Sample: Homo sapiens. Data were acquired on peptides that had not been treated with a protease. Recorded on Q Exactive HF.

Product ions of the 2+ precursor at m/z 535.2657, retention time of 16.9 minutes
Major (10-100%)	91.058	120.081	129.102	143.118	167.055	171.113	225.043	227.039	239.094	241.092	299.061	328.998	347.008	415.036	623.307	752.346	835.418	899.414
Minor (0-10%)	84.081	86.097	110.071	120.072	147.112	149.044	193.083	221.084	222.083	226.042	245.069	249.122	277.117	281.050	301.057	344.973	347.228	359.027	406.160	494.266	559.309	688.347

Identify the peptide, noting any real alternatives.
#1 AVFEEM(+15.99)SLK: 0.99

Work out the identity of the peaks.
84.081 -> immonium K-NH3, 86.097 -> immonium L/I, 120.081 -> immonium F, 129.102 -> y1-H2O, 143.118 -> a2, 147.112 -> y1, 171.113 -> b2, 347.228 -> y3, 406.160 -> internal FEE, 494.266 -> y4, 559.309 -> y5-CH4SO, 623.307 -> y5, 688.347 -> y6-CH4SO, 752.346 -> y6, 835.418 -> y7-CH4SO, 899.414 -> y7